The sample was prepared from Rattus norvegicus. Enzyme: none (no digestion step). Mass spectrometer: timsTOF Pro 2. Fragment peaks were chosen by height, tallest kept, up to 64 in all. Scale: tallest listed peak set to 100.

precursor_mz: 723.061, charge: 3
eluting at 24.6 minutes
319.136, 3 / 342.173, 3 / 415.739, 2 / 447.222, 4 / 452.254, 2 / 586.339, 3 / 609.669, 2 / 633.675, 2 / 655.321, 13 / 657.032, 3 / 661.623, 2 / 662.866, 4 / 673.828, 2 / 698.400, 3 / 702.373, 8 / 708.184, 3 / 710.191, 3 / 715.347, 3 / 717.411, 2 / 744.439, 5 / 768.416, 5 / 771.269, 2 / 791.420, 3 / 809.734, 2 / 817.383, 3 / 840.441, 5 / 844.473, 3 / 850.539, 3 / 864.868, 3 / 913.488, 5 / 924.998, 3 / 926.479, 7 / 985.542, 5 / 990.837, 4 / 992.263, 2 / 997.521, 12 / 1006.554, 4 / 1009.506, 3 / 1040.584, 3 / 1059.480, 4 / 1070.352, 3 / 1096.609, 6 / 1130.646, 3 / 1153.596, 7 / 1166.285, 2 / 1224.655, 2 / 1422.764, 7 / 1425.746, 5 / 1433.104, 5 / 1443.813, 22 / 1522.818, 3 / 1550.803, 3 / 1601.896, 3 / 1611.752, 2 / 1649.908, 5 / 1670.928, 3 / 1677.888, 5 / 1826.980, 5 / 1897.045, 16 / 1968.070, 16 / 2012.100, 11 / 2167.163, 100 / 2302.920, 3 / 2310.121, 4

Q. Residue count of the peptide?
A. It has 21 residues.

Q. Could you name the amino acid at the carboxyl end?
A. It is histidine (H).

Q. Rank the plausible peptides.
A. AQAAFQKVVAGVASALAHKYH
Est. probability: 99%

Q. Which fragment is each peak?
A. 319.136 y2; 342.173 b4; 447.222 y3; 655.321 y5; 717.411 precursor-NH3+++; 768.416 y6; 844.473 b8; 913.488 y17++; 924.998 b19++; 926.479 y8; 997.521 y9; 1006.554 b20++; 1096.609 y10; 1153.596 y11; 1224.655 y12; 1422.764 y14; 1897.045 y18; 1968.070 y19; 2012.100 b20; 2167.163 precursor

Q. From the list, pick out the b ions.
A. b4, b8, b19 and b20.